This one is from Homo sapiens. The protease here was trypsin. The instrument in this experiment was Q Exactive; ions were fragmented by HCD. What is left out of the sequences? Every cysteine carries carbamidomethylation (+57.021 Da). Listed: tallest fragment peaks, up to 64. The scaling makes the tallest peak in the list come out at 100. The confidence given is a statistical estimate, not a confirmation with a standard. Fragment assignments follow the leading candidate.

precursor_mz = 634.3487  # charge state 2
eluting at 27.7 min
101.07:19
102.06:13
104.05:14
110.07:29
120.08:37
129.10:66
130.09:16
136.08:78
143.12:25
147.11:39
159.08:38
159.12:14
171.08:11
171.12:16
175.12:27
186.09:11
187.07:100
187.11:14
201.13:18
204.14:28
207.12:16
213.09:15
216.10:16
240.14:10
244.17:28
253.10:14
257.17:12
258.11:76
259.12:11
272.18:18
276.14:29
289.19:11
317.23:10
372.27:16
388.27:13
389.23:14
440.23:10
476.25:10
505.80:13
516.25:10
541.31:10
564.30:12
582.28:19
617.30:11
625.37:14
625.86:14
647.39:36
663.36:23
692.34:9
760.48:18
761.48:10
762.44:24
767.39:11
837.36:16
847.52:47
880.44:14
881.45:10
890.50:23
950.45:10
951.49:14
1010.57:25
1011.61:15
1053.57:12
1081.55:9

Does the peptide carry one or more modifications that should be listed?
Modifications to report: none.

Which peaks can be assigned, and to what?
147.11: y1, 244.17: y2, 372.27: y3, 647.39: y5, 760.48: y6, 847.52: y7, 1010.57: y8, 505.80: y8²⁺, 541.31: y9²⁺, 187.07: b2, 129.10: y1-H2O, 130.09: y1-NH3, 159.08: a2, 201.13: SI internal, 257.17: QK internal, 276.14: FQ internal, 389.23: IFQ internal, 101.07: immonium Q, 120.08: immonium F, 136.08: immonium Y

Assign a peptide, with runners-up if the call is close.
DAAYSIFQKPK (0.99)

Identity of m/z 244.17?
m/z: 244.17 | Ion: y2 | Description: the last 2 residues (PK), charge 1+

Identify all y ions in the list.
y1, y2, y3, y5, y6, y7, y8 and y9.

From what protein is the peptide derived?
Hydroxysteroid dehydrogenase-like protein 2 (HSDL2, Q6YN16), residues 226 to 236.